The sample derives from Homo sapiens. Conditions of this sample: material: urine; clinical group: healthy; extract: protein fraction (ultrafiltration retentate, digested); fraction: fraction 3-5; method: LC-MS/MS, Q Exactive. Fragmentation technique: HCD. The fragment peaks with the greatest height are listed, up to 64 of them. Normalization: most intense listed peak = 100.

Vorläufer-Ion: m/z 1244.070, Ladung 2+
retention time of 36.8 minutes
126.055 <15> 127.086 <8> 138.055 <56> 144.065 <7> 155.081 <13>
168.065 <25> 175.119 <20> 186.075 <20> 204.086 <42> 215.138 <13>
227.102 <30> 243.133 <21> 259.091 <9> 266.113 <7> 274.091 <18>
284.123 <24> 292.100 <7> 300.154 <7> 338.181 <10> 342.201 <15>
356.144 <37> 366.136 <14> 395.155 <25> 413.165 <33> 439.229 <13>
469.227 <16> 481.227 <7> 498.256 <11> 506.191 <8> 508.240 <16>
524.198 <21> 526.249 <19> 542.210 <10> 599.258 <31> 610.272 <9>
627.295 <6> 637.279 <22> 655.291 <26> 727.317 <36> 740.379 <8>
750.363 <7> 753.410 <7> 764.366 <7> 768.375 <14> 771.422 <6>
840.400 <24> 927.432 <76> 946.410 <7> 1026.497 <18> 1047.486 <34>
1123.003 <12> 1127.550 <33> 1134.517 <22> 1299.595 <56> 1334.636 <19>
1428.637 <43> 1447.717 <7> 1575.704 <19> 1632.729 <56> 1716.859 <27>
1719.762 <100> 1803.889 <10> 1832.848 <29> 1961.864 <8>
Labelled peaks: 175.119 is y1 +R | 338.181 is y2 +Y | 439.229 is y3 +T | 599.258 is y4 +C[+57.0215] | 727.317 is y5 +Q | 840.400 is y6 +L | 927.432 is y7 +S | 1026.497 is y8 +V | 1127.550 is y9 +T | 1299.595 is y11 +GD | 1428.637 is y12 +E | 1575.704 is y13 +F | 1632.729 is y14 +G | 1719.762 is y15 +S | 1832.848 is y16 +I | 1123.003 is y20^2 | 243.133 is b2 +LE | 300.154 is b3 +G | 526.249 is b5 +PE | 655.291 is b6 +E | 768.375 is b7 +I | 508.240 is b5-H2O | 637.279 is b6-H2O | 750.363 is b7-H2O | 215.138 is a2 | 498.256 is a5 | 627.295 is a6 | 740.379 is a7 | 127.086 is internal GP-CO | 155.081 is internal GP | 227.102 is internal PE | 259.091 is internal EE | 266.113 is internal EGP-H2O | 284.123 is internal EGP | 356.144 is internal PEE | 413.165 is internal EGPE | 469.227 is internal PEEI
Sequence: LEGPEEISGFEGDTVSLQC[+57.0215]TYR 99%
Mods: carbamidomethylation on C19 | Calculated mass: 2486.1271 Da | Matched intensity: 67% | Protein match: CMRF35-like molecule 9 (CD300LG, Q6UXG3) | Protein's organism: Homo sapiens | Observed mass: 2486.125 Da